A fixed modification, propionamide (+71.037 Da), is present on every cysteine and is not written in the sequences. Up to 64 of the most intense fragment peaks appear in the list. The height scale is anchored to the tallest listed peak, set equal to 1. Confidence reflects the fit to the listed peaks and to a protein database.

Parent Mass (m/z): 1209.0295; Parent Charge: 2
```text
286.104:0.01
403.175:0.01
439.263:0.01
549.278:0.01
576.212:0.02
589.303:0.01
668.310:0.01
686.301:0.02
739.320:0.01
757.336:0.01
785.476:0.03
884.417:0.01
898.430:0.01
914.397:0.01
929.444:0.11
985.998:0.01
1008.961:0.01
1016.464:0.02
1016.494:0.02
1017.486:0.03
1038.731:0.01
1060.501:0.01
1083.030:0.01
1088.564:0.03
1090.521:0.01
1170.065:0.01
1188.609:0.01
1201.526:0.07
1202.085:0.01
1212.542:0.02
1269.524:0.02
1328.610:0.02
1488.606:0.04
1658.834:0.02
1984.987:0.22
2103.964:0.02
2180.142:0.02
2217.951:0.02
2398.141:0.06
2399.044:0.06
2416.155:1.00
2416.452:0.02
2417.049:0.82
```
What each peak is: {"549.278": "y4", "929.444": "y8", "1016.494": "y9", "2217.951": "y19", "576.212": "b5", "1488.606": "b13", "2417.049": "prec"}
What it could be:
1) QADSCPYGTMYLSPPADTSWR [90%]
Formula: C105H153N27O35S2
Precursor error: -0.8 ppm
Taxon: Homo sapiens
Neutral mass: 2416.044 Da
Order taken from the database: Q1-A2, D3-C5, P6-L12, P14-D17, T18-R21
Likely also present: EDSVPTGAEENVVCESPVEIIK (2+, m/z 1208.08): b7 686.301, b8 757.336, y7 785.476, y9 1088.564, y14 1658.834, y18 1984.987

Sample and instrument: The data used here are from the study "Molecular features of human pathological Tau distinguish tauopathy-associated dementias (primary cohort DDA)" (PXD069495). The biological source of the sample is Homo sapiens. The sample: material: cerebral cortex; clinical group: chronic traumatic encephalopathy; extract: sarkosyl-insoluble fraction. The proteins underwent trypsin digestion. Mass spectrometer used: timsTOF Pro.